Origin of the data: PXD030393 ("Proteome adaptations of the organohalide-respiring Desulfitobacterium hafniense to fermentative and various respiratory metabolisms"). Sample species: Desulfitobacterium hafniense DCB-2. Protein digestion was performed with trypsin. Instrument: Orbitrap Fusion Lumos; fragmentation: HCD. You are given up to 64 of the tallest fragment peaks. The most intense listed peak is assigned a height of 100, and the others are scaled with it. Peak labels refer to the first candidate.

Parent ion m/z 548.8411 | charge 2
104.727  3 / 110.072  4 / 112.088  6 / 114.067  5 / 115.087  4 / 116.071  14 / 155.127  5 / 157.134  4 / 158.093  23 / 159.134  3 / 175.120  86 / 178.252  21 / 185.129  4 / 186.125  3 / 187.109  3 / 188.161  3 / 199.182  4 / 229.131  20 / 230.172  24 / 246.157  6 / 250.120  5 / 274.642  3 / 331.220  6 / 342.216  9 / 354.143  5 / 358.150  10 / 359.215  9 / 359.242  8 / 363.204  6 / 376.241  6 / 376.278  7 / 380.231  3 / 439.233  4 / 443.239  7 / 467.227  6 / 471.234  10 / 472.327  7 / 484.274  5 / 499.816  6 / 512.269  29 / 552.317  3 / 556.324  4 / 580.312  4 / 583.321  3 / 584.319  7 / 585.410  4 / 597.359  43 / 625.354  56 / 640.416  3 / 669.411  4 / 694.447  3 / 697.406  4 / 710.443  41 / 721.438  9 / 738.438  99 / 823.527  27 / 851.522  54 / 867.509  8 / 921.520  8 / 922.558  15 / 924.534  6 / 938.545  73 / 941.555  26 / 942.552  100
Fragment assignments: y1 = 175.120, y2 = 246.157, y3 = 359.242, y4 = 472.327, y5 = 585.410, b1 = 359.215, b2 = 512.269, b3 = 625.354, b4 = 738.438, b5 = 851.522, b6 = 922.558, y1-NH3 = 158.093, y2-NH3 = 229.131, y3-NH3 = 342.216, y6-NH3 = 721.438, a1 = 331.220, a2 = 484.274, a3 = 597.359, a4 = 710.443, a5 = 823.527, internal LA-CO = 157.134, internal LA = 185.129, internal H(+15.99)IL = 380.231, imm. H = 110.072, imm. R-NH3 = 112.088, tag ion = 230.172
Candidate peptides:
  (+229.16)-EH(+15.99)ILLAR (0.90)
Modifications: a TMT 6/10/11-plex tag on the N-terminus and oxidation on H2; Theoretical neutral mass: 1095.6603 Da; Cleavages seen: 6 of 6; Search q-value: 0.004; From protein: Elongation factor Tu (tuf, B8G1W4); Residues: 118-124; Species: Desulfitobacterium hafniense; Measured neutral mass: 1095.668 Da; Order not shown by the fragments: none